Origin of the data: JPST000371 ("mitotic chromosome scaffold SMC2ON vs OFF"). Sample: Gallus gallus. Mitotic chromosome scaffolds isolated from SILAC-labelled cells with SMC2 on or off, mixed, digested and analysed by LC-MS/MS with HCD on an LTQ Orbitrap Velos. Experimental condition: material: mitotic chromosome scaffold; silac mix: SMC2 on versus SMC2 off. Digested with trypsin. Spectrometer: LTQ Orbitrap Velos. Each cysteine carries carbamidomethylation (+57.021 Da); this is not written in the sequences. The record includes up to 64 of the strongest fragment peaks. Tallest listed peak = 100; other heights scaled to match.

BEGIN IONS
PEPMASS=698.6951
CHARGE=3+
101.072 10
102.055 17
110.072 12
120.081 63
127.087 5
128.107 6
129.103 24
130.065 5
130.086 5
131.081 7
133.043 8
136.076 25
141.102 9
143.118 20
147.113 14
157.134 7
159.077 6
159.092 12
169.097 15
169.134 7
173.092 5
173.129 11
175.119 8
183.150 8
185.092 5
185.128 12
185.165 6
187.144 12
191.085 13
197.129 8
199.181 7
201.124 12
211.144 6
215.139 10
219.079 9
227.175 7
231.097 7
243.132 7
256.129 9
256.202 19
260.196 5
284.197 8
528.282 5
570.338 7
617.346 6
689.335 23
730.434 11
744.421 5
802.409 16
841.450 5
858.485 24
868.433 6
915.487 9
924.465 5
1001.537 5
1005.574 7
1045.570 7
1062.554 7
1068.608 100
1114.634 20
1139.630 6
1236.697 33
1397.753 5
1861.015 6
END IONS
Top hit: M[Oxidation]APVITEETTFQLEDIIK
Estimated confidence: 99%
Other contenders: none close
Formula: C93H152N20O32S
Calculated mass: 2093.0602 Da
Matched intensity: 30%
Bond coverage: 9 of 17
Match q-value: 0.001
Stretches of unproven order: M1-A2, P3-I5, T6-T10, E14-D15
Fragment ions: 147.113 -> y1 +K, 260.196 -> y2 +I, 187.144 -> y3^2 +I, 617.346 -> y5 +ED, 730.434 -> y6 +L, 858.485 -> y7 +Q, 1005.574 -> y8 +F, 219.079 -> b2 +M[Oxidation]A, 528.282 -> b5 +PVI, 129.103 -> y1-H2O, 130.086 -> y1-NH3, 841.450 -> y7-NH3, 924.465 -> b9-CH4SO, 191.085 -> a2, 101.072 -> Q immonium, 102.055 -> E immonium, 120.081 -> F immonium